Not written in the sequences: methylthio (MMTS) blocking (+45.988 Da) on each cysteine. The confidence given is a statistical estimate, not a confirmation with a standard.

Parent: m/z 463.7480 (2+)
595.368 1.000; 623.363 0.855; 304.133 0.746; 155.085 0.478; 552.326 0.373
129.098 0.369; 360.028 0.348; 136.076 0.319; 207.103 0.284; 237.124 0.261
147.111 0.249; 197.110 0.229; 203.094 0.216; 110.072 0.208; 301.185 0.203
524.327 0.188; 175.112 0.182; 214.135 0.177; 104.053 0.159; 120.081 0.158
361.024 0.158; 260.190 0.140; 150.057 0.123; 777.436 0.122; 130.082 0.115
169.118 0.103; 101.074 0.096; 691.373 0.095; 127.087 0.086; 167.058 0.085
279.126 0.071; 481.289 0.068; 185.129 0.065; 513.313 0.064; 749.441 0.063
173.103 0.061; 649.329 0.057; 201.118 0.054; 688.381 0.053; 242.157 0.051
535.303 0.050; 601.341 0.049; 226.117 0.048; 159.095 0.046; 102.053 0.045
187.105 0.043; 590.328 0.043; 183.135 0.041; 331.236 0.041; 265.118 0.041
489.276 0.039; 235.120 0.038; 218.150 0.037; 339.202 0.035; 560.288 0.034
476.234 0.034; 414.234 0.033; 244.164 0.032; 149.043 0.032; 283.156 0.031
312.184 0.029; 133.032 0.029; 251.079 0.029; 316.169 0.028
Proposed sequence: GRPVAAAPGM
P(correct): 0.45
Close rivals: other 0.55
Measured neutral mass: 925.481 Da
Labelled peaks: 595.368 (a7) | 623.363 (b7) | 304.133 (y3) | 552.326 (b6) | 524.327 (a6) | 104.053 (Imm-M) | 150.057 (y1) | 777.436 (b9) | 481.289 (b5) | 749.441 (a9) | 535.303 (b6-NH3) | 226.117 (internal-APG) | 339.202 (internal-PVAA) | 312.184 (b7++)

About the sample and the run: The sample comes from Gallus gallus. Spleen homogenized in SDS buffer, FASP digestion with trypsin/LysC after TCEP reduction and MMTS alkylation; nanoAcquity UPLC RP-18 160 min gradient, Q Exactive, data-dependent top-12 MS/MS, label-free quantification. Protein digestion was performed with trypsin. What were the spectra measured on? Q Exactive.